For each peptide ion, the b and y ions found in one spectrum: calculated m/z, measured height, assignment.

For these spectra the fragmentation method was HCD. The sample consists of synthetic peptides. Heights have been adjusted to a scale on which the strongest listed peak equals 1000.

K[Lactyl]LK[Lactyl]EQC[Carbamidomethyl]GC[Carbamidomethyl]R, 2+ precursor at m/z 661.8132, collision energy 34
771.425 (642) b_5
514.324 (393) b_3
386.216 (144) b_5++
314.207 (311) b_2
175.119 (1000) y_1

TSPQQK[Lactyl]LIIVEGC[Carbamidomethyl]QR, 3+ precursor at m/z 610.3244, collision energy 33
1081.625 (113) b_9
968.541 (545) b_8
855.457 (956) b_7
827.927 (42) b_14++
742.373 (1000) b_6
542.257 (155) b_5
520.230 (172) y_4
484.774 (94) b_8++
428.232 (160) b_7++
414.198 (46) b_4
371.690 (410) b_6++
303.178 (123) y_2
286.140 (125) b_3
189.087 (187) b_2
175.119 (437) y_1

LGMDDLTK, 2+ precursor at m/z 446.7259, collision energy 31
779.360 (1000) y_7
746.339 (16) b_7
722.339 (340) y_6
645.291 (1) b_6
591.298 (169) y_5
532.207 (37) b_5
476.271 (125) y_4
417.180 (10) b_4
390.184 (15) y_7++
361.673 (25) y_6++
361.245 (177) y_3
302.153 (8) b_3
296.153 (6) y_5++
248.160 (146) y_2
171.113 (196) b_2
147.113 (172) y_1

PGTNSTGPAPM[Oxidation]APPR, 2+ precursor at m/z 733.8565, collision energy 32
1369.653 (25) y_14
1312.631 (83) y_13
1211.584 (83) y_12
1195.541 (24) b_13
1097.541 (228) y_11
1027.451 (12) b_11
1010.509 (445) y_10
909.461 (1000) y_9
852.440 (552) y_8
783.363 (148) b_9
685.330 (189) y_14++
684.350 (924) y_6
656.819 (41) y_13++
615.273 (113) b_7
587.297 (21) y_5
558.252 (74) b_6
505.758 (53) y_10++
457.204 (175) b_5
455.234 (37) y_9++
440.262 (162) y_4
426.723 (103) y_8++
378.197 (47) y_7++
370.172 (446) b_4
369.224 (681) y_3
272.172 (160) y_2
256.129 (382) b_3
175.119 (166) y_1
155.081 (478) b_2

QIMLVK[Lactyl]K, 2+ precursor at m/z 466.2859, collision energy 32
803.506 (62) y_6
785.459 (42) b_6
690.422 (912) y_5
559.381 (643) y_4
446.297 (1000) y_3
373.190 (40) b_3
347.229 (965) y_2
345.715 (135) y_5++
280.194 (26) y_4++
242.150 (210) b_2
147.113 (423) y_1

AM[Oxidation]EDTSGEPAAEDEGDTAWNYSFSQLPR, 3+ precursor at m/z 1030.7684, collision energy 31
1793.665 (20) b_18
1641.766 (34) y_14
1621.581 (14) b_16
1469.717 (7) y_12
1368.670 (200) y_11
1320.490 (12) b_13
1314.578 (33) y_24++
1297.632 (158) y_10
1127.506 (88) y_20++
1111.553 (633) y_9
1076.420 (110) b_11
1005.383 (67) b_10
997.510 (232) y_8
837.293 (292) b_8
834.447 (414) y_7
747.415 (141) y_6
735.362 (36) y_12++
708.250 (47) b_7
651.229 (8) b_6
649.320 (183) y_10++
600.346 (217) y_5
564.197 (98) b_5
513.314 (75) y_4
463.149 (87) b_4
385.256 (341) y_3
348.122 (120) b_3
272.172 (1000) y_2
219.080 (127) b_2
175.119 (176) y_1

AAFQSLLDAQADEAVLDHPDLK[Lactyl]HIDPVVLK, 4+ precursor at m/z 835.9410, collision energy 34
1697.922 (92) y_14
1582.895 (121) y_13
1445.836 (394) y_12
1305.674 (187) y_23++
1248.161 (88) y_22++
1233.757 (81) y_10
1212.642 (153) y_21++
1148.613 (551) y_20++
1113.094 (286) y_19++
1055.581 (143) y_18++
1045.531 (102) b_10
991.060 (302) y_17++
955.541 (184) y_16++
920.556 (166) y_8
906.007 (212) y_15++
849.465 (143) y_14++
791.951 (275) y_13++
783.497 (160) y_7
731.409 (68) b_7
723.422 (167) y_12++
670.413 (132) y_6
618.325 (169) b_6
555.386 (1000) y_5
505.241 (109) b_5
418.208 (95) b_4
359.265 (212) y_3
290.150 (252) b_3
260.197 (280) y_2
147.113 (253) y_1
143.081 (98) b_2

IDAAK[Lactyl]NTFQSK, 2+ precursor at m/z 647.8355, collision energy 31
1181.580 (357) y_10
1066.553 (270) y_9
933.468 (24) b_8
924.479 (341) y_7
724.362 (621) y_6
685.352 (5) b_6
610.320 (146) y_5
533.780 (21) y_9++
509.272 (235) y_4
498.261 (130) y_8++
462.743 (109) y_7++
393.703 (12) b_7++
371.193 (241) b_4
362.203 (317) y_3
300.155 (482) b_3
229.118 (1000) b_2
147.113 (346) y_1

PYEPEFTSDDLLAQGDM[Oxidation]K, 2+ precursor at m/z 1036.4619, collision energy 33
1682.758 (62) y_15
1456.662 (72) y_13
1309.594 (89) y_12
1208.546 (102) y_11
1006.487 (61) y_9
906.404 (72) y_16++
778.376 (144) y_7
763.330 (69) b_6
665.292 (333) y_6
616.261 (77) b_5
594.255 (145) y_5
487.219 (68) b_4
466.197 (322) y_4
390.166 (577) b_3
294.148 (310) y_2
261.123 (1000) b_2
147.113 (83) y_1

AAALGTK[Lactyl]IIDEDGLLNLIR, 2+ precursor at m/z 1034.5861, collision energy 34
1741.969 (133) y_15
1684.948 (90) y_14
1583.900 (180) y_13
1383.784 (681) y_12
1270.700 (1000) y_11
1157.616 (715) y_10
1042.589 (448) y_9
913.547 (215) y_8
871.488 (89) y_15++
798.520 (723) y_7
685.388 (92) b_7
401.287 (86) y_3
384.224 (92) b_5
327.203 (139) b_4
288.203 (179) y_2
214.119 (741) b_3
175.119 (522) y_1
143.081 (228) b_2

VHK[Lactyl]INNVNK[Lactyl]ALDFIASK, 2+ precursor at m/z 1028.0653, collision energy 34
1818.996 (34) y_15
1637.865 (30) b_13
1618.880 (32) y_14
1505.796 (64) y_13
1490.796 (63) b_12
1391.753 (46) y_12
1277.710 (36) y_11
1262.685 (69) b_10
1191.648 (91) b_9
1178.642 (127) y_10
1064.599 (51) y_9
991.532 (97) b_8
978.531 (30) y_16++
877.489 (129) b_7
864.483 (91) y_8
793.445 (112) y_7
778.421 (100) b_6
680.361 (110) y_6
664.378 (67) b_5
596.328 (190) b_9++
565.334 (131) y_5
550.335 (113) b_4
437.251 (1000) b_3
418.266 (93) y_4
305.182 (264) y_3
237.135 (762) b_2
234.145 (227) y_2
147.113 (111) y_1

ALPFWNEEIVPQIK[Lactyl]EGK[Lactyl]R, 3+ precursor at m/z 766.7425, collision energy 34
1683.891 (7) y_13
1569.848 (8) y_12
1440.806 (13) y_11
1311.763 (18) y_10
1296.662 (5) b_11
1198.679 (65) y_9
1099.611 (1000) y_8
1002.558 (147) y_7
987.457 (106) b_8
935.489 (74) y_14++
874.499 (423) y_6
858.414 (15) b_7
761.415 (406) y_5
729.372 (11) b_6
615.329 (25) b_5
599.843 (18) y_9++
561.299 (219) y_4
550.309 (572) y_8++
501.783 (15) y_7++
437.753 (28) y_6++
432.257 (175) y_3
429.250 (9) b_4
381.211 (32) y_5++
375.235 (22) y_2
282.181 (20) b_3
185.128 (47) b_2
175.119 (79) y_1

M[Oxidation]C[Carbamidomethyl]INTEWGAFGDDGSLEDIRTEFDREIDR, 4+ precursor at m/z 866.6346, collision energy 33
1119.517 (170) y_19++
1033.493 (133) y_17++
1015.127 (205) y_26+++
977.113 (114) y_25+++
975.979 (184) y_16++
900.416 (346) y_23+++
838.389 (538) y_22+++
819.382 (139) y_21+++
795.703 (244) y_20+++
782.889 (219) y_12++
746.680 (255) y_19+++
725.376 (254) y_11++
650.989 (325) y_16+++
344.690 (189) y_5++
175.119 (1000) y_1

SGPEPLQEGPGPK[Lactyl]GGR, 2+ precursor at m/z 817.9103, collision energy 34
1490.760 (8) y_14
1393.707 (74) y_13
1264.664 (1000) y_12
1167.612 (163) y_11
1054.528 (412) y_10
926.469 (537) y_9
895.416 (12) b_9
838.394 (38) b_8
797.426 (825) y_8
774.394 (13) y_15++
745.884 (48) y_14++
740.405 (380) y_7
709.352 (29) b_7
643.352 (63) y_6
632.836 (337) y_12++
586.331 (106) y_5
584.309 (24) y_11++
581.293 (45) b_6
527.767 (30) y_10++
489.278 (19) y_4
468.209 (31) b_5
399.217 (15) y_8++
371.156 (167) b_4
289.162 (177) y_3
242.114 (209) b_3
232.140 (58) y_2
175.119 (97) y_1
145.061 (7) b_2